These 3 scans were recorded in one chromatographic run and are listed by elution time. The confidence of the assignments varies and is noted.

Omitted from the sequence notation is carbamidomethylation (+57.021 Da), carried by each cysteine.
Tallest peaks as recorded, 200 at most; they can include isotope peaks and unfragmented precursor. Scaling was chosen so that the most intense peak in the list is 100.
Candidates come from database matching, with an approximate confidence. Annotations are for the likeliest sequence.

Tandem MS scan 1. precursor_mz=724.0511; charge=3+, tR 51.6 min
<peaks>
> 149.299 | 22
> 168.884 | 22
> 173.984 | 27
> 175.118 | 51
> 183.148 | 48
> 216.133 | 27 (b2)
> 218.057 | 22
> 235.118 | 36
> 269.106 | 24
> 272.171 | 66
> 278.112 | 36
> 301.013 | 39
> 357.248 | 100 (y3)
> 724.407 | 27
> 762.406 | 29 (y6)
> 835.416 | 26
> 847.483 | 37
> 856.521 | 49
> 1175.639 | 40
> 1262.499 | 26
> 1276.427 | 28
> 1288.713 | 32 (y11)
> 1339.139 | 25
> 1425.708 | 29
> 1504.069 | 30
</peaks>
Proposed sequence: SKGCVLVHNGIIENYQPLK with an M+1 precursor
Confidence in the match: 0.40
Lower-ranked matches: none
Measured neutral mass: 2169.131 Da (M+1 peak)

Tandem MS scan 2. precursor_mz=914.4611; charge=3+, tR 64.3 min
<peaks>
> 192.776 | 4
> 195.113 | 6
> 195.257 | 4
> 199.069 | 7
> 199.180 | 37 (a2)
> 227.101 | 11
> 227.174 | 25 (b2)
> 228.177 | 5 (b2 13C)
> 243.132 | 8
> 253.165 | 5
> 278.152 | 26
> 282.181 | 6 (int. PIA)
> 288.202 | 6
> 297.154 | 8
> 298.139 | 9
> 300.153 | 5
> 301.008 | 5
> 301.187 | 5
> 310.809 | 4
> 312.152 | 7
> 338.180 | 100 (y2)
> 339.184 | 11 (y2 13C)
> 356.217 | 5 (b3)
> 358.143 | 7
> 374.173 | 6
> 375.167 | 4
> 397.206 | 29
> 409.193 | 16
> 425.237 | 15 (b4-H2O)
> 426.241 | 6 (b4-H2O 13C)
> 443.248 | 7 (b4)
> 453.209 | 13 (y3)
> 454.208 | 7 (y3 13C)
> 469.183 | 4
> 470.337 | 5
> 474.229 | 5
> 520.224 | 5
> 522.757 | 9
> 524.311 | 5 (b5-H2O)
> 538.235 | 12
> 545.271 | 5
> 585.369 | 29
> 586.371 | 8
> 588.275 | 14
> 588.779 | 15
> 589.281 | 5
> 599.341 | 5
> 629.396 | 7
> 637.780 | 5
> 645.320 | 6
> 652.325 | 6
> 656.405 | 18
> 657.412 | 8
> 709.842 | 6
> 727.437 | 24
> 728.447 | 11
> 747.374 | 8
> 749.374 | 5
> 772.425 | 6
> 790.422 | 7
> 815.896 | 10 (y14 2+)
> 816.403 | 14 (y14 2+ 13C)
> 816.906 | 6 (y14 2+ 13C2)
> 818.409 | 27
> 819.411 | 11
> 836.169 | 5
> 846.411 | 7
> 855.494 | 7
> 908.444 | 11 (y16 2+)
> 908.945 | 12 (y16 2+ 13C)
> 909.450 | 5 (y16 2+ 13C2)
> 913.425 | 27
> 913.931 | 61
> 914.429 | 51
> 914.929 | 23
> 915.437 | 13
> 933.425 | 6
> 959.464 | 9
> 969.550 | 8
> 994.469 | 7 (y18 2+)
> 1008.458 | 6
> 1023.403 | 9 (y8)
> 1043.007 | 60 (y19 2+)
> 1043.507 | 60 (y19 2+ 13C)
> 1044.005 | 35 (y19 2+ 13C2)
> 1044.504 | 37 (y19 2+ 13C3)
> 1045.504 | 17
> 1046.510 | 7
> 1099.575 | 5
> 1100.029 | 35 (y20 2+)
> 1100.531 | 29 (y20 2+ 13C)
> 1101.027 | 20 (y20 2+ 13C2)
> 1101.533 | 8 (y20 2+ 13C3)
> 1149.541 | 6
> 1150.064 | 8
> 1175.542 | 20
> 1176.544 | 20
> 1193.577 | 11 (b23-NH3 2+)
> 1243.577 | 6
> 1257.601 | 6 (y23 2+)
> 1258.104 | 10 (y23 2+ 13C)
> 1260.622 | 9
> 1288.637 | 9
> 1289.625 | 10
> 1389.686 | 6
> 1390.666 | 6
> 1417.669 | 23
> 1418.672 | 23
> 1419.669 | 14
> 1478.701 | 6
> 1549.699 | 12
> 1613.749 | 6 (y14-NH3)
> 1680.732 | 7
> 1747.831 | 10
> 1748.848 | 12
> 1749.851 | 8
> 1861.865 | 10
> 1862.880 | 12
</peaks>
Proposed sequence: LIESVNPATGQPIAAVRPCTPDDYR with an M+1 precursor
Confidence in the match: 0.90
Lower-ranked matches: none
Modified residues: only the fixed ones
Cleavages seen: 11 of 24
Measured neutral mass: 2740.361 Da (M+1 peak)

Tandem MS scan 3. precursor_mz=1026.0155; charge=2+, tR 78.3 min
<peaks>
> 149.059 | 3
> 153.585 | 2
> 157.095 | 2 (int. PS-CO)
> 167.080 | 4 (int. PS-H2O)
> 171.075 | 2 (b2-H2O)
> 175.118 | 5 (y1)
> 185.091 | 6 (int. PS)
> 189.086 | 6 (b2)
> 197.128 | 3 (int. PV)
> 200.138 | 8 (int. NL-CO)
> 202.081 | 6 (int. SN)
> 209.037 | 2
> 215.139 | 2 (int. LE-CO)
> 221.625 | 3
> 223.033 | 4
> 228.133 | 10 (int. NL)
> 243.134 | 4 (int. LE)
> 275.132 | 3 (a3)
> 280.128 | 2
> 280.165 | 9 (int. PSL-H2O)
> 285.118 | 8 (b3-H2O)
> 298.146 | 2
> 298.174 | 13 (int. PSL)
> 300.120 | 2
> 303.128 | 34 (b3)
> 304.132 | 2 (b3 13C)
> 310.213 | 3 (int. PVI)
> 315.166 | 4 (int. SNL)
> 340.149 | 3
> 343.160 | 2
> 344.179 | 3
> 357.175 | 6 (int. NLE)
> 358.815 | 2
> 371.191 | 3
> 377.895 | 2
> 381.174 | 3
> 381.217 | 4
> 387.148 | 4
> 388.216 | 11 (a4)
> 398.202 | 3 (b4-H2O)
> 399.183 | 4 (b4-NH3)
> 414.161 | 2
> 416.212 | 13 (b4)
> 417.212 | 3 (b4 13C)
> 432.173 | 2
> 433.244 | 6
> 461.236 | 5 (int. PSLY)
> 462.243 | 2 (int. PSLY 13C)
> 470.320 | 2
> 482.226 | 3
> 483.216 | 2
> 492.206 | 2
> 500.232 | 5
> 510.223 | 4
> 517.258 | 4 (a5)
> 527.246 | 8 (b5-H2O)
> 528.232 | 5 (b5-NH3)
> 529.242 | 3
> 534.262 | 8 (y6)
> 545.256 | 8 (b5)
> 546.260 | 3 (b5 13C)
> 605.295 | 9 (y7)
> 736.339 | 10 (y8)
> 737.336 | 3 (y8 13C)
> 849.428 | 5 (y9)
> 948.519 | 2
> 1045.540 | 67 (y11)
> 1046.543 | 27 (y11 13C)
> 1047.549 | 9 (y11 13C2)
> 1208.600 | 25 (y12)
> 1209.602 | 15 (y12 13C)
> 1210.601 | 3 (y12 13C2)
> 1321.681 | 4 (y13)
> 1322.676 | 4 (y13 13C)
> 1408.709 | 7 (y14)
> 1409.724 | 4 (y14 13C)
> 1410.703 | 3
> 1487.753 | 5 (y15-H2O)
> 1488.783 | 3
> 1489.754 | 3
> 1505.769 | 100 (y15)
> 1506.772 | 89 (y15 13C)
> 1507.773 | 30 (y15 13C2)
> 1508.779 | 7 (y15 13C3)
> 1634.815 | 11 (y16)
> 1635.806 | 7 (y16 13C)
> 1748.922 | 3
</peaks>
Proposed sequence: TSNLEPSLYPVIMAGGSGTR with an M+1 precursor
Confidence in the match: 0.99
Lower-ranked matches: none
Modified residues: none
Cleavages seen: 13 of 19
Measured neutral mass: 2050.016 Da (M+1 peak)

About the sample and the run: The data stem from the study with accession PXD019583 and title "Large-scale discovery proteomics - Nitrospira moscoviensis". Taxonomy: Nitrospira moscoviensis. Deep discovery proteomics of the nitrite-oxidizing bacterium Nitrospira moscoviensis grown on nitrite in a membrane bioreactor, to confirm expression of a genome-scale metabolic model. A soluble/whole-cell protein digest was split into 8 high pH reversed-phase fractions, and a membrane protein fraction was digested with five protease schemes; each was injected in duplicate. The sample: run type: fraction series; strain: M-1; genome: NZ_CP011801.1; material: cells; medium: NOB mineral salts medium with nitrite; setting: membrane bioreactor, steady state; extract: soluble protein fraction, high pH reversed-phase fractionated; fraction: high pH fraction 6. For digestion, trypsin was used. The peptides were measured on Q Exactive.